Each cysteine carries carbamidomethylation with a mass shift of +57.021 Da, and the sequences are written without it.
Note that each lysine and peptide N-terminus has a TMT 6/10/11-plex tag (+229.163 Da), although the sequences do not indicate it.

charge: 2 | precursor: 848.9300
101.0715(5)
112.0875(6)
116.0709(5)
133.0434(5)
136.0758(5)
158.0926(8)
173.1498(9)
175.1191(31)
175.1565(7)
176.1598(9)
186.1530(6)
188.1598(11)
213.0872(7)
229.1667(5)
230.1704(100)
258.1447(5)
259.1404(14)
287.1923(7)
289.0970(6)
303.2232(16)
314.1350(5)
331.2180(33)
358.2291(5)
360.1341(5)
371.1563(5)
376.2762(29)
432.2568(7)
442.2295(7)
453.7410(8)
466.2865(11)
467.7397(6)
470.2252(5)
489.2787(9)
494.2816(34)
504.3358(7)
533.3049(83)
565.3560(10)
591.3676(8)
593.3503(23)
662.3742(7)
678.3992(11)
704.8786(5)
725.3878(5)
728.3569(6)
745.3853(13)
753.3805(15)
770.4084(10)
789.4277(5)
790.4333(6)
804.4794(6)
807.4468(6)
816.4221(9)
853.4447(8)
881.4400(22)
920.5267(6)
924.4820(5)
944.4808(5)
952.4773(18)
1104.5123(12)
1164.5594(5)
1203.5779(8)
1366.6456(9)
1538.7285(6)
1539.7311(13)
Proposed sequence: TYVCQAPDTGVTR
Estimated probability: 99%
Chemical formula: C69[13C]4H118N19[15N]O24S
Bonds covered: 9 of 12
Organism: Mus musculus
Precursor neutral mass: 1695.845 Da
Assigned peaks:
101.0715	Imm-Q
112.0875	Imm-R-NH3
133.0434	Imm-C(cam)
136.0758	Imm-Y
158.0926	y(1)-NH3
175.1191	y(1)
213.0872	internal PD
230.1704	tag ion
258.1447	internal TGV
259.1404	y(2)-NH3
289.0970	internal CQ
303.2232	a(1)
314.1350	internal PDT
331.2180	b(1)
360.1341	internal CQA
371.1563	internal PDTG
432.2568	y(4)
466.2865	a(2)
470.2252	internal PDTGV
494.2816	b(2)
533.3049	y(5)
565.3560	a(3)
593.3503	b(3)
725.3878	a(4)
728.3569	y(7)-NH3
745.3853	y(7)
753.3805	b(4)
816.4221	y(8)
853.4447	a(5)
881.4400	b(5)
924.4820	a(6)
944.4808	y(9)
952.4773	b(6)
1104.5123	y(10)
1164.5594	b(8)
1203.5779	y(11)
1366.6456	y(12)

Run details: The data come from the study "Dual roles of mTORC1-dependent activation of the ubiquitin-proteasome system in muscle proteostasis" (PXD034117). Biological source: Mus musculus. Conditions of this sample: material: skeletal muscle. Proteolysis: trypsin. Instrument: Q Exactive HF.